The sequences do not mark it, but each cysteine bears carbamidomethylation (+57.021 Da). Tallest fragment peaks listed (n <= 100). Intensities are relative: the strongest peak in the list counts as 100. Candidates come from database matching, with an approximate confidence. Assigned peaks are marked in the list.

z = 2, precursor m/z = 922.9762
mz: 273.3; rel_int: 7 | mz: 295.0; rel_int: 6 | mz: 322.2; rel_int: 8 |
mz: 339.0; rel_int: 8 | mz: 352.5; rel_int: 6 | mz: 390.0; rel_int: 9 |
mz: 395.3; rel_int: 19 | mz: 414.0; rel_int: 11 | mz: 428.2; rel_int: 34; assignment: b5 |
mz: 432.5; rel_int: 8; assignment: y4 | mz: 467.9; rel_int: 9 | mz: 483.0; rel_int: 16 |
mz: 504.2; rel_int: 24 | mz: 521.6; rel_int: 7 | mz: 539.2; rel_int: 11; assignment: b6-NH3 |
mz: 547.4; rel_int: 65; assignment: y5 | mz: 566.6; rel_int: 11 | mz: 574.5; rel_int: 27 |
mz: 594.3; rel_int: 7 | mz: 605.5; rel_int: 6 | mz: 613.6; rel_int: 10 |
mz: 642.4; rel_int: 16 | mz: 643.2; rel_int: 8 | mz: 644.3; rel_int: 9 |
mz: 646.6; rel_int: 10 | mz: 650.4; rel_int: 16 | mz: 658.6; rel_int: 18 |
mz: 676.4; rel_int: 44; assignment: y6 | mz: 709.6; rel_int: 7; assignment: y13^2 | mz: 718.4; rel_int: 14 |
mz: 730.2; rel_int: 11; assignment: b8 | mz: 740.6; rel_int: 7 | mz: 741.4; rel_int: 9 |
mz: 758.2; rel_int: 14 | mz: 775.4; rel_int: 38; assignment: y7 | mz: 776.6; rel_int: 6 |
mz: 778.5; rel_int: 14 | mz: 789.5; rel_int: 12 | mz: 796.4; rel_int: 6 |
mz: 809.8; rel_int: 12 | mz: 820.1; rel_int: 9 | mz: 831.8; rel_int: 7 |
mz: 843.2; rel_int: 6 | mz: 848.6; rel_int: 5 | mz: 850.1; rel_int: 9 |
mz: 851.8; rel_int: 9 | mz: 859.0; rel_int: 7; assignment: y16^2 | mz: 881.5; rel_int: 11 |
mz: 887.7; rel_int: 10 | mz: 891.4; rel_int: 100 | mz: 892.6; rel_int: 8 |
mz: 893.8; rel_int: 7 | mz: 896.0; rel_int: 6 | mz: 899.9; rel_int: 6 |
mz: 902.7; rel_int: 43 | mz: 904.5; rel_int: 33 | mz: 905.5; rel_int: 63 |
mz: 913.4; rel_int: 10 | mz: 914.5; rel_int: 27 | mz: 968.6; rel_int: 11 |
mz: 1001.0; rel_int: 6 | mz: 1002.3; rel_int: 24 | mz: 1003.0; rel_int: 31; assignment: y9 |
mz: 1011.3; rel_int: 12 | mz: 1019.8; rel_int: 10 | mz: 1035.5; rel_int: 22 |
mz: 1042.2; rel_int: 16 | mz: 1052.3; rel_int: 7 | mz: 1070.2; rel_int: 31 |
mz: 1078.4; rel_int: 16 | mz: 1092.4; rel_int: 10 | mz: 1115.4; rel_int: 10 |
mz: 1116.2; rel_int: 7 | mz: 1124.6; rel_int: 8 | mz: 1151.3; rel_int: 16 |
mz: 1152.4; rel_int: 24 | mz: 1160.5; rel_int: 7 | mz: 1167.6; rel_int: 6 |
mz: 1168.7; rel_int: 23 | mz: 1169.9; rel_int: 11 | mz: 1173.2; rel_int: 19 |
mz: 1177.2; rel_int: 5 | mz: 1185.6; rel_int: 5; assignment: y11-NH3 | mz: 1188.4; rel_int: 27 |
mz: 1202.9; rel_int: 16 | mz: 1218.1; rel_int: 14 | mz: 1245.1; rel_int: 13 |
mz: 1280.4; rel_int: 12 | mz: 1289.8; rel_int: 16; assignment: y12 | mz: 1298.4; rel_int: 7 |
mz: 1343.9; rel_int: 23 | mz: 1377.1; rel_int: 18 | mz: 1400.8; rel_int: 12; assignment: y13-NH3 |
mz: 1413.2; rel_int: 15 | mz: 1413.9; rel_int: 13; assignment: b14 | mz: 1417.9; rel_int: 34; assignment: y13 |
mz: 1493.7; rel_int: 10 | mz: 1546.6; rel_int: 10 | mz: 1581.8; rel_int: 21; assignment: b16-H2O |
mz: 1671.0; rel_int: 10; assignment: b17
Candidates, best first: {"GAEAVQSSLNIVEDSVAR": "secure"}
Modified residues: none
Molecular formula: C76H129N23O30
Calculated mass: 1843.9276 Da
Error: +5.6 ppm
Backbone bonds with an ion: 10 of 17
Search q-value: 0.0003
Measured neutral mass: 1843.938 Da
Residues whose order the peaks leave open: G1-A2, E3-V5, N10-I11, S15-A17

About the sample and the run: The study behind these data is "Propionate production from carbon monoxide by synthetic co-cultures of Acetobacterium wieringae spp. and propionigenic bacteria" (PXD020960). Species listed for the study: Acetobacterium wieringae and Anaerotignum neopropionicum DSM 3847. The sample: strain: Acetobacterium wieringae strain JM + Anaerotignum neopropionicum DSM 3847; material: cell pellet; treatment: carbon monoxide with 20 mM acetate; medium: basal medium with 1 mM formate, 0.1 g/L yeast extract, 20 mM acetate, CO/N2/CO2 (50:30:20) headspace; time: day 4; extract: SDS lysate, in-gel trypsin digest; fraction: gel slice 1. The proteins had been digested by trypsin. Acquisition: CID on LTQ Orbitrap. Fragment m/z values are accurate only to about 0.5.